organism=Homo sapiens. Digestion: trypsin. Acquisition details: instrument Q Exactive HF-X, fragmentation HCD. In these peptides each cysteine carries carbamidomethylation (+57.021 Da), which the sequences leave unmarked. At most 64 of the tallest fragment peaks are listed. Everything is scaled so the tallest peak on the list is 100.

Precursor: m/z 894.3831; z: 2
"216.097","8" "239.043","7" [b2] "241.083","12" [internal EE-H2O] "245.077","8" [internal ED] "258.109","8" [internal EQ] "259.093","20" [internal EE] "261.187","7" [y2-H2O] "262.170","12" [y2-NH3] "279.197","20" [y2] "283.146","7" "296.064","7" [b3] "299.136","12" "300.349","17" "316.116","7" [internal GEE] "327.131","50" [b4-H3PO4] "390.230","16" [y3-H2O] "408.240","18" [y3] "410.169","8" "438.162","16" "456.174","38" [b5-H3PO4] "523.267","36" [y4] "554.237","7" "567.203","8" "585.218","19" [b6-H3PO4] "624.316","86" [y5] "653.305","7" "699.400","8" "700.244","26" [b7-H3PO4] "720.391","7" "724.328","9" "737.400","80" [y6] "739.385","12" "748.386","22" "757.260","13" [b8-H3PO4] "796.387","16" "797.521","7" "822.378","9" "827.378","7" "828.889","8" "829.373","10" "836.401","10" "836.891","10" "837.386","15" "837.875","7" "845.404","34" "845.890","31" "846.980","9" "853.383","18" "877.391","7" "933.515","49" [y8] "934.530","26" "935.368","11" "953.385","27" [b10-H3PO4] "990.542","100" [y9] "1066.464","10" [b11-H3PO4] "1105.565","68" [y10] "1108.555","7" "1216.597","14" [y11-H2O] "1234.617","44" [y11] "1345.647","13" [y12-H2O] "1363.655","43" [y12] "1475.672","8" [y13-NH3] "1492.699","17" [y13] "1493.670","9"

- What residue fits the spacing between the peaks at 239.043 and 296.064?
  For a gap of 57.021, the match is glycine (G), with residue mass 57.021.

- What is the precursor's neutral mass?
  Taking the proton mass 1.00728 off the m/z and then multiplying by 2 gives 1786.752 Da.

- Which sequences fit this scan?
  S(+79.97)AGEEEDGPVLTDEQK(+4.03) - 0.99

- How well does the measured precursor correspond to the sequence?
  Expected m/z 894.3797; deviation +3.8 ppm.